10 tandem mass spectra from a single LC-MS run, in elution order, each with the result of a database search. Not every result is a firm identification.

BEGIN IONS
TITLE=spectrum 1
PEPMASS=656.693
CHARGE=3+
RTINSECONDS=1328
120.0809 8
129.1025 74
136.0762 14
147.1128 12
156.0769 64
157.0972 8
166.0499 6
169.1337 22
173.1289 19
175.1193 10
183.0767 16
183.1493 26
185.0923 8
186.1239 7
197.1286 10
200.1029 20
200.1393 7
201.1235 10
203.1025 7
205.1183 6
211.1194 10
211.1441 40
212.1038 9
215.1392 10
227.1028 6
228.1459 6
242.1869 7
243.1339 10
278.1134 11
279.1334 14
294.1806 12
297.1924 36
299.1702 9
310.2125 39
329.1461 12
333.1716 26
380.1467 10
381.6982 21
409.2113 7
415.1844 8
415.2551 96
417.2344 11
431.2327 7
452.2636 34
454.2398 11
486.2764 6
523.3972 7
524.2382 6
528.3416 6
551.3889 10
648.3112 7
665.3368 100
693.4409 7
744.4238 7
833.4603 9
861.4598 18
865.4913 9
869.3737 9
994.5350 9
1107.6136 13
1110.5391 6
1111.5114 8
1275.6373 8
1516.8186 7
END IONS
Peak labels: 665.3368 is b6; 156.0769 is y1; 310.2125 is internal PVI; 297.1924 is internal KPA; 452.2636 is y4; 333.1716 is b6^2+; 381.6982 is b7^2+; 861.4598 is b8; 1107.6136 is y10; 454.2398 is b4; 211.1194 is b2-NH3; 994.5350 is y9; 865.4913 is y8; 833.4603 is a8; 415.1844 is internal IEGD; 1275.6373 is b12; 648.3112 is b6-NH3; 1516.8186 is b14; 431.2327 is b8^2+; 693.4409 is y6; 228.1459 is b2
Best hit: ARPEPNPVIEGDLKPAKH
Chance of being right: 99%
Other contenders: none in contention
Formula: C87H142N26O26

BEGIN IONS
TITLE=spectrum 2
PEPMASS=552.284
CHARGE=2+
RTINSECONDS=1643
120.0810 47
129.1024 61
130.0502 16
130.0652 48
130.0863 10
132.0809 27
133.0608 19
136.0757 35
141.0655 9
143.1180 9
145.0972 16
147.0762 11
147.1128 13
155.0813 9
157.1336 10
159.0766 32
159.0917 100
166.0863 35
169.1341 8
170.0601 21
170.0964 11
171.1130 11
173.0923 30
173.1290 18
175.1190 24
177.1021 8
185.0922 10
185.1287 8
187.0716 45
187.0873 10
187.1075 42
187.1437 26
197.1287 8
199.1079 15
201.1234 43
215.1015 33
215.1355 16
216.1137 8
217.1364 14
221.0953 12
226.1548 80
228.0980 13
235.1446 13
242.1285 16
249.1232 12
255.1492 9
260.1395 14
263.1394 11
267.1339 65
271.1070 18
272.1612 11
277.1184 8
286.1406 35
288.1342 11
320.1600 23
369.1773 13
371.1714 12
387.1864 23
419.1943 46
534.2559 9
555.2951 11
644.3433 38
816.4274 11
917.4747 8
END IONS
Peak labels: 159.0917 is immonium W; 419.1943 is y4; 644.3433 is y6; 260.1395 is a2; 371.1714 is b3-H2O; 221.0953 is y2; 816.4274 is y8; 288.1342 is b2; 917.4747 is y9
Best hit: WTTAPKPTMA
Chance of being right: 75%
Other contenders: none in contention

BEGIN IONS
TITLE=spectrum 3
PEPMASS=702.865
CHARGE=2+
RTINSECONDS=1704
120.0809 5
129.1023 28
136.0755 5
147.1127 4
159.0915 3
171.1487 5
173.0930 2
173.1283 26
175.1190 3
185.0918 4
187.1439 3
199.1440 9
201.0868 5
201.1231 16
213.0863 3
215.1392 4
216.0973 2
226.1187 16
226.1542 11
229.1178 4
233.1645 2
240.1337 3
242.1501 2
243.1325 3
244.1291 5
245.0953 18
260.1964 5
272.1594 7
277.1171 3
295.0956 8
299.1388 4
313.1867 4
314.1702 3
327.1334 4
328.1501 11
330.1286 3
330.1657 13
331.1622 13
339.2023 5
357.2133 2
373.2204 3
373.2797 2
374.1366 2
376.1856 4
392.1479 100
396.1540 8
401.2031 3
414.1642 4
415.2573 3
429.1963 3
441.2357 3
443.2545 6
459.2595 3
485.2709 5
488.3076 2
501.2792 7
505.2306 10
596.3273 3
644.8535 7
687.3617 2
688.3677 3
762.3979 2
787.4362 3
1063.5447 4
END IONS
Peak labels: 173.1283 is a2; 201.1231 is b2; 272.1594 is b3; 401.2031 is b4; 762.3979 is y8
Best hit: TVAELEAEKAGTVS
Chance of being right: 50%
Other contenders: none in contention

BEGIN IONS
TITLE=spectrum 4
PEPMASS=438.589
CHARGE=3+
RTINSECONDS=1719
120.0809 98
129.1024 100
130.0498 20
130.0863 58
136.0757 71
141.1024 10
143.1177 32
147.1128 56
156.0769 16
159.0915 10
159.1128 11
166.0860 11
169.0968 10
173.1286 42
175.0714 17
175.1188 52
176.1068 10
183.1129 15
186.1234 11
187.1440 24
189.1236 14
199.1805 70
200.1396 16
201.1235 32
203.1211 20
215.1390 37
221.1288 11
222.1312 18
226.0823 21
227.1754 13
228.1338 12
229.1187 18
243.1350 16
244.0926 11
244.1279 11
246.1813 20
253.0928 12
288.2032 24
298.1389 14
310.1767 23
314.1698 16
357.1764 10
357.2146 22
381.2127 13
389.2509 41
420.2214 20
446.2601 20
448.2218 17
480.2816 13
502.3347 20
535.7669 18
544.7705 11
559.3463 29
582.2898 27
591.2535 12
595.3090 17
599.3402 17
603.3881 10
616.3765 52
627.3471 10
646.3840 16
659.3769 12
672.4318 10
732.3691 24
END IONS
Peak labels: 175.1188 is y1; 616.3765 is y5; 389.2509 is y3; 582.2898 is b5-NH3; 288.2032 is y2; 357.2146 is b3; 502.3347 is y4; 186.1234 is y3-H2O^2+; 244.1279 is b2
Best hit: KDLQNVNITLR
Chance of being right: 99%
Other contenders: none in contention
Formula: C56H100N18O18

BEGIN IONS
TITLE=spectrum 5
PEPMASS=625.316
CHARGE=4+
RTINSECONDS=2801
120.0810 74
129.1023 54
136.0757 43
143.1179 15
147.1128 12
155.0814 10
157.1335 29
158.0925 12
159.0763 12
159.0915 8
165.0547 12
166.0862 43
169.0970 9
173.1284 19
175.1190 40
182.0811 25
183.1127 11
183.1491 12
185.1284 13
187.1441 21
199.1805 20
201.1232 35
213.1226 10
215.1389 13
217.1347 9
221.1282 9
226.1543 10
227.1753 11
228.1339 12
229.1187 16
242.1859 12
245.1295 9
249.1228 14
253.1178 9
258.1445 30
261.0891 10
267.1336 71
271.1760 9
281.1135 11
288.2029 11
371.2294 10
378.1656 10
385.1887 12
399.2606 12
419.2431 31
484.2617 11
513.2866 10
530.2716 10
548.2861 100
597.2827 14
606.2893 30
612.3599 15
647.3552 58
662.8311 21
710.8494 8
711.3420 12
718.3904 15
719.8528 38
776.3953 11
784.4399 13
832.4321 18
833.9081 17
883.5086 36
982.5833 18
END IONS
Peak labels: 548.2861 is y4; 647.3552 is y5; 175.1190 is y1; 719.8528 is b13^2+; 419.2431 is y3; 606.2893 is b11^2+; 258.1445 is internal ISG; 662.8311 is b12^2+; 832.4321 is y7; 833.9081 is b15^2+; 718.3904 is y6; 597.2827 is b11-H2O^2+; 711.3420 is b13-NH3^2+; 158.0925 is y1-NH3; 776.3953 is b14^2+; 288.2029 is y2; 530.2716 is y4-H2O; 226.1543 is b2; 271.1760 is y2-NH3; 710.8494 is b13-H2O^2+
Best hit: KPMEISGTHTEINLDNAVEMIR
Chance of being right: 99%
Other contenders: none in contention
Formula: C105H176N30O36S2

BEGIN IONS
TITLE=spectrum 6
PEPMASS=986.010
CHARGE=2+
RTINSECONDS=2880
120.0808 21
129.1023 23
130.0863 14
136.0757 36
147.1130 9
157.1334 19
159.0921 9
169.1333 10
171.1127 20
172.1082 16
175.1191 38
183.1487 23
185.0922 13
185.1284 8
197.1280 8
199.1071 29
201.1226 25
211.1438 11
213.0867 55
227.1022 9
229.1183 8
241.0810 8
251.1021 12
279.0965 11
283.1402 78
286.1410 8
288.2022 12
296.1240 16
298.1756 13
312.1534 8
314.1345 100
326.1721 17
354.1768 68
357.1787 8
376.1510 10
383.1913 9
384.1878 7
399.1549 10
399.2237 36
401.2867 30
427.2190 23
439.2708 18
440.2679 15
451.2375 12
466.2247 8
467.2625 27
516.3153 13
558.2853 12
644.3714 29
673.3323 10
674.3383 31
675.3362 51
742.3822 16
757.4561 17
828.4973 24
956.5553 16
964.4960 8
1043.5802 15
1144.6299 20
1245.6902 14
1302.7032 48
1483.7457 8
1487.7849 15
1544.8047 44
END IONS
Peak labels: 314.1345 is b3; 1302.7032 is y12; 1544.8047 is y15; 175.1191 is y1; 399.2237 is a4; 401.2867 is y3; 199.1071 is b2; 644.3714 is y5; 828.4973 is y7; 427.2190 is b4; 171.1127 is a2; 1144.6299 is y10; 326.1721 is internal PDI; 757.4561 is y6; 296.1240 is b3-H2O; 956.5553 is y8; 1487.7849 is y14; 1043.5802 is y9; 1245.6902 is y11; 516.3153 is y4; 288.2022 is y2; 383.1913 is internal PDIG; 466.2247 is b5-H2O; 357.1787 is internal IQD; 286.1410 is a3
Best hit: TPDIGGQGTTSQAIQDIIR
Chance of being right: 99%
Other contenders: none in contention
Formula: C82H139N25O31

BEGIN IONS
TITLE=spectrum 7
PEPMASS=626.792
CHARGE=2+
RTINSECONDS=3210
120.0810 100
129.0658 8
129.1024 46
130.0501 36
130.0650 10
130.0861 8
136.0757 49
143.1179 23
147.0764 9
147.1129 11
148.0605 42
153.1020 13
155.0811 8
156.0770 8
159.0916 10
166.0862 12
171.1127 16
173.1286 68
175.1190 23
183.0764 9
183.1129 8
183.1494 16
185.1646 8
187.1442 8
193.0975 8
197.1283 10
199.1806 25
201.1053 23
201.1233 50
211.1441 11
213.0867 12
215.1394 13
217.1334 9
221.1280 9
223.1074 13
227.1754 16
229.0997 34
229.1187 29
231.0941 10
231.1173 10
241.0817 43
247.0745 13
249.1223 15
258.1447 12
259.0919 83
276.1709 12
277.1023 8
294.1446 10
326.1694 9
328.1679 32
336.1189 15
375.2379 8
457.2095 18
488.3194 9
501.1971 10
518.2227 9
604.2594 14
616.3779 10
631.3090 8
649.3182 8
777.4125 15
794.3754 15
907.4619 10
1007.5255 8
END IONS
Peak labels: 259.0919 is y2-H2O; 173.1286 is a2; 201.1233 is b2; 136.0757 is immonium Y; 148.0605 is y1; 130.0501 is y1-H2O; 328.1679 is internal PMV; 457.2095 is internal DLPM; 336.1189 is internal GYD; 604.2594 is y5; 258.1447 is b3; 326.1694 is internal DLP; 518.2227 is b5-H2O; 649.3182 is b6; 277.1023 is y2; 631.3090 is b6-H2O; 183.1129 is b2-H2O
Best hit: SLGYDLPMVEE
Chance of being right: 99%
Other contenders: none in contention
Formula: C55H85N11O20S

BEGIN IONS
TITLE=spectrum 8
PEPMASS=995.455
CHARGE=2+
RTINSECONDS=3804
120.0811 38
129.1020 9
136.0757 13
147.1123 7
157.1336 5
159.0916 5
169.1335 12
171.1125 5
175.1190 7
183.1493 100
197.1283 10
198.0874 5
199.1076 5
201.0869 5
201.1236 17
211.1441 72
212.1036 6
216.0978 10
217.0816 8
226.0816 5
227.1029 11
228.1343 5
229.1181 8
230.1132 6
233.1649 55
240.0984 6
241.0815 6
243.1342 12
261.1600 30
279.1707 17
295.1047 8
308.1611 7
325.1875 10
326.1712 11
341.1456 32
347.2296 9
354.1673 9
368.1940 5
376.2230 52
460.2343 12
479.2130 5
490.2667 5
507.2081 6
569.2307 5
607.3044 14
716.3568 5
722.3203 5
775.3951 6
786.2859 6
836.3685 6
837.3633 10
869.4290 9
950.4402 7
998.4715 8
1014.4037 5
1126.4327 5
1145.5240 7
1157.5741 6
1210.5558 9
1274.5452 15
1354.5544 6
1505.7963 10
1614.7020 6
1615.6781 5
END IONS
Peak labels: 233.1649 is a2; 376.2230 is y3; 120.0811 is immonium F; 341.1456 is internal PEN; 261.1600 is b2; 279.1707 is y2; 1274.5452 is b10; 325.1875 is internal NPL; 1210.5558 is b10-CH4SO; 869.4290 is b7; 998.4715 is b8; 1614.7020 is b13; 490.2667 is y4; 159.0916 is immonium W; 716.3568 is y6
Best hit: FILDGWHEM[Oxidation]EPENPLF
Chance of being right: 99%
Other contenders: none in contention
Formula: C93H128N20O27S

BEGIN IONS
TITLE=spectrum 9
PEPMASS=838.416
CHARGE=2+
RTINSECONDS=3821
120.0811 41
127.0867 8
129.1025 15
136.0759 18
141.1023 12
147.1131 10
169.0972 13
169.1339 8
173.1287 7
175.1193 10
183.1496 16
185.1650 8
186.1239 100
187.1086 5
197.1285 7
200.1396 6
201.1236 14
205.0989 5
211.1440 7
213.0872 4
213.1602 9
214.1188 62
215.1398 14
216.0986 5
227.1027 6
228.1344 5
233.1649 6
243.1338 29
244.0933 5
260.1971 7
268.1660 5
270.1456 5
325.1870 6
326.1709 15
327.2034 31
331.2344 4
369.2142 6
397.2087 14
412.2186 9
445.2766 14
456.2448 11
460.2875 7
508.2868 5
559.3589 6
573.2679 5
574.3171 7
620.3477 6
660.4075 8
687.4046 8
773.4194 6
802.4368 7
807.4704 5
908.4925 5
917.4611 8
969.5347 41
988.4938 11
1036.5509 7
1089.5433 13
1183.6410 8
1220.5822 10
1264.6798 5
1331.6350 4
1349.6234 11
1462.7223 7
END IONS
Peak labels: 186.1239 is a2; 214.1188 is b2; 327.2034 is b3; 243.1338 is internal LE; 129.1025 is y1-H2O; 215.1398 is internal LE-CO; 445.2766 is y4; 1089.5433 is y10; 988.4938 is y9; 1349.6234 is y12; 456.2448 is b4; 1220.5822 is y11; 147.1131 is y1; 213.1602 is internal VL; 687.4046 is y6; 917.4611 is y8; 185.1650 is internal VL-CO; 1462.7223 is y13; 802.4368 is y7; 260.1971 is y2; 574.3171 is y5; 244.0933 is internal EN; 216.0986 is internal EN-CO; 331.2344 is y3
Best hit: NVLEMTADDLENALK
Chance of being right: 99%
Other contenders: none in contention
Formula: C70H118N18O27S

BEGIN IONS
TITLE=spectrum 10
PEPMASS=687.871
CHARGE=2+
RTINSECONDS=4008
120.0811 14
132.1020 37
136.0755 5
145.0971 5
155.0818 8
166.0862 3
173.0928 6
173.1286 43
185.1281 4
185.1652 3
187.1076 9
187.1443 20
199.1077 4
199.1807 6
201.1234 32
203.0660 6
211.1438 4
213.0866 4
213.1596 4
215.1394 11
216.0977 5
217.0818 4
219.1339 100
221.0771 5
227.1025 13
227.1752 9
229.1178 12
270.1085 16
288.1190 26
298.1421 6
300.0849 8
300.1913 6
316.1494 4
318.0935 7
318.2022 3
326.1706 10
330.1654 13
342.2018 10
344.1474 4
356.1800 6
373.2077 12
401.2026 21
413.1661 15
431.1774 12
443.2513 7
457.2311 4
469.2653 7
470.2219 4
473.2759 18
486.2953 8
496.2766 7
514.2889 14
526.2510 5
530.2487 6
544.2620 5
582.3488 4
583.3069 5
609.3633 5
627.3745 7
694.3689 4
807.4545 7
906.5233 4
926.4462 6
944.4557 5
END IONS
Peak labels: 219.1339 is y2; 132.1020 is y1; 201.1234 is y2-H2O; 288.1190 is b3; 401.2026 is b4; 270.1085 is b3-H2O; 514.2889 is b5; 330.1654 is internal TDL; 431.1774 is internal LDDS; 229.1178 is internal DL; 373.2077 is a4; 342.2018 is internal DLL; 187.1076 is internal VS; 227.1752 is internal LL; 155.0818 is b2-H2O; 300.0849 is internal DDS-H2O; 486.2953 is a5; 496.2766 is b5-H2O; 443.2513 is internal TDLL; 627.3745 is b6; 318.0935 is internal DDS; 298.1421 is internal DSL-H2O; 199.1807 is internal LL-CO; 300.1913 is y3-H2O; 173.0928 is b2; 203.0660 is internal DS; 926.4462 is b9-H2O; 145.0971 is a2; 944.4557 is b9; 609.3633 is b6-H2O; 316.1494 is internal DSL; 213.1596 is internal LV; 457.2311 is internal LLDD; 344.1474 is internal LDD; 217.0818 is internal TD; 318.2022 is y3; 185.1652 is internal LV-CO
Best hit: ATDLLLDDSLVSL
Chance of being right: 99%
Other contenders: none in contention
Formula: C60H103N13O23

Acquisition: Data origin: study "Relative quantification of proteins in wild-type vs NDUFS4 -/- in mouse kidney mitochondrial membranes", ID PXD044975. Material from Mus musculus was analysed. The study examines how loss of complex I subunit NDUFS4, in a mouse model of Leigh syndrome, affects complex I structure, assembly and function. This dataset gives label-free relative quantification of proteins in kidney mitochondrial membranes from wild-type and ndufs4 knockout littermates, with repeated injections of one sample per genotype. Experimental condition: material: kidney mitochondrial membranes; genotype: Ndufs4 knockout (-/-); health: Leigh syndrome model; time: age 4-5 weeks. Digested with trypsin. Fragmentation by HCD; spectra measured on Q Exactive HF.